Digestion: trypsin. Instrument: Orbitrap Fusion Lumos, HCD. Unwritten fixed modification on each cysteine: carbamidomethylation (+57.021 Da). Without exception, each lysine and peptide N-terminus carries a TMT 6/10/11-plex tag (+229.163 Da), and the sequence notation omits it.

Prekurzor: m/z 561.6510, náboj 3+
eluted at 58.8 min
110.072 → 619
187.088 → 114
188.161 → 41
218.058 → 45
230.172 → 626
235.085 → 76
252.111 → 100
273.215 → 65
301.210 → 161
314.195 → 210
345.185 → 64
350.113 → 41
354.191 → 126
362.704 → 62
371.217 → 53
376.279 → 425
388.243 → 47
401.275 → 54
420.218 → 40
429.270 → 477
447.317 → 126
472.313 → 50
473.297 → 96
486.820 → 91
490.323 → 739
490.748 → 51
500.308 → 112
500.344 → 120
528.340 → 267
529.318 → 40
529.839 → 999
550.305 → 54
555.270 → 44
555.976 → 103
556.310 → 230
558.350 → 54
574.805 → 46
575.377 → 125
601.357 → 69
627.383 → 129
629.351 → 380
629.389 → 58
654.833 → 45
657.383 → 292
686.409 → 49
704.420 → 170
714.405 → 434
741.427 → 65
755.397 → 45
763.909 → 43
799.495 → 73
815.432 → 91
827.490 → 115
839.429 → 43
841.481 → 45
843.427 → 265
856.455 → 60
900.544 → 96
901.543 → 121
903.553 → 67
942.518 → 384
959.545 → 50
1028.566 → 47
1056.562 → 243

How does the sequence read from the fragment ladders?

The precursor has m/z 561.6510 and charge 3+, which gives a neutral mass of 1681.931 Da.

y ions read from the C-terminal end; the starting point is water plus a proton (19.018):
y1 376.279: +357.261 = K(+229.16)
y2 490.323: +114.044 = N
y3 627.383: +137.060 = H
y4 741.427: +114.044 = N
y5 856.455: +115.028 = D
Mass difference, last y ion to MH+: 826.48 = a gap of unknown composition

b-ion series, N-terminus onward, starting at 1.007 (a proton):
b1 301.210: +300.203 = A with the terminal +229.16
b2 429.270: +128.060 = Q
b3 528.340: +99.070 = V
b4 657.383: +129.043 = E
b5 714.405: +57.022 = G
b6 827.490: +113.085 = L/I
b7 942.518: +115.028 = D
b8 1056.562: +114.044 = N
The whole peptide (MH+ - H2O) lies 608.37 above the last b ion, matching a gap of unknown composition

AQVEGLDNHNK is the matched peptide, and its calculated mass is 1681.915 Da. The mass differences alone cannot distinguish L from I.

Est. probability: 99%
Peak assignments:
ion	m/z
y1	376.279
y2	490.323
y3	627.383
y3++	314.195
y4	741.427
y4++	371.217
y5	856.455
b1	301.210
b2	429.270
b3	528.340
b4	657.383
b5	714.405
b6	827.490
b7	942.518
b8	1056.562
y2-H2O	472.313
y2-NH3	473.297
y4-NH3++	362.704
y5-NH3	839.429
y5-NH3++	420.218
a1	273.215
a2	401.275
a3	500.344
a4	629.389
a5	686.409
a6	799.495
a8	1028.566
prec-NH3+++	555.976
internal NH	252.111
imm(H)	110.072
tag ion	230.172